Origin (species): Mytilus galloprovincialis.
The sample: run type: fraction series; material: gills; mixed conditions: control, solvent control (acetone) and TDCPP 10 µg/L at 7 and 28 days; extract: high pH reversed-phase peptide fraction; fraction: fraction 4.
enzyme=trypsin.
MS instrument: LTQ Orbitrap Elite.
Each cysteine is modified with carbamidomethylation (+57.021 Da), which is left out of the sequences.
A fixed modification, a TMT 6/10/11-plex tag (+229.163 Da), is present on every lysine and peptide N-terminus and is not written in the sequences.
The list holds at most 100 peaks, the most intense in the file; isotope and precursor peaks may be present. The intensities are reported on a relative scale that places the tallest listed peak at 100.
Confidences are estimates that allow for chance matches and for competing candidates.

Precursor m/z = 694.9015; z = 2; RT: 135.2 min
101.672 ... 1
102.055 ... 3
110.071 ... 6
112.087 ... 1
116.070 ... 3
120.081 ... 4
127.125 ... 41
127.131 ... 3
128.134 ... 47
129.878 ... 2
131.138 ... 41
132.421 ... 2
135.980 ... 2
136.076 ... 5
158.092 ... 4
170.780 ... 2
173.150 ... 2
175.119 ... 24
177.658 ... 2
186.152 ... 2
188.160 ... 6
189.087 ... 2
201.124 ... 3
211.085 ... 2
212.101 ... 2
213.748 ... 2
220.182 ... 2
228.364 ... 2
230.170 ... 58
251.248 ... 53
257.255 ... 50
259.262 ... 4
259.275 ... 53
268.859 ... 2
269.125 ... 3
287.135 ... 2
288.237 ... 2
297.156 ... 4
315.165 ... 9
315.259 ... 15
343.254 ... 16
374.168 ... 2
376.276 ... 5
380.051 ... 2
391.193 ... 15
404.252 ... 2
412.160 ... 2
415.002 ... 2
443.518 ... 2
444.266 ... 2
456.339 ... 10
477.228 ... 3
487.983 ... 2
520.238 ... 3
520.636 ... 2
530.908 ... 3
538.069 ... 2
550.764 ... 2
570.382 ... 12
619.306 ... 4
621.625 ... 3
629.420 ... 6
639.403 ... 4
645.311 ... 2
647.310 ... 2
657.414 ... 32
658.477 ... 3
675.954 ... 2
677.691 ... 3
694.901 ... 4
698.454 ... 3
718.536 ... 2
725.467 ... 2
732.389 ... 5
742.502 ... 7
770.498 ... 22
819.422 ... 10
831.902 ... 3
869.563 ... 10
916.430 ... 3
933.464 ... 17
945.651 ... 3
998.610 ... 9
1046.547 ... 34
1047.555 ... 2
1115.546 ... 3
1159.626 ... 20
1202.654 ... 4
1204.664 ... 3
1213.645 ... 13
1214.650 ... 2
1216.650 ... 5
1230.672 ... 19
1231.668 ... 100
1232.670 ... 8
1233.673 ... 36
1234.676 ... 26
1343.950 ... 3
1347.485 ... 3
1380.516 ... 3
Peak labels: 175.119 y(1) +R | 391.193 y(3) +SE | 520.238 y(4) +E | 619.306 y(5) +V | 732.389 y(6) +L | 819.422 y(7) +S | 933.464 y(8) +N | 1046.547 y(9) +L | 343.254 b(1) +L | 456.339 b(2) +L | 570.382 b(3) +N | 657.414 b(4) +S | 770.498 b(5) +L | 869.563 b(6) +V | 998.610 b(7) +E | 158.092 y(1)-NH3 | 287.135 y(2)-NH3 | 374.168 y(3)-NH3 | 916.430 y(8)-NH3 | 639.403 b(4)-H2O | 315.259 a(1) | 629.420 a(4) | 742.502 a(5) | 694.901 precursor 2+ | 297.156 int LNS-H2O | 315.165 int LNS | 102.055 immonium E | 112.087 immonium R-NH3 | 230.170 intact tag | 127.125 reporter | 127.131 reporter | 128.134 reporter | 131.138 reporter | 1047.555 y(9) M+1
Best candidate: LLNSLVESER
Estimated confidence: almost certain, 99%
Modifications: only the fixed ones | Elemental formula: C57[13C]4H106N15[15N]O20 | Theoretical neutral mass: 1387.7874 Da | Mass error: +0.8 ppm | Cleavages seen: 8 of 9 | Protein match: Coiled-coil domain-containing protein 40 (MGAL_10B003440, A0A8B6EYH3) | Neutral mass: 1387.788 Da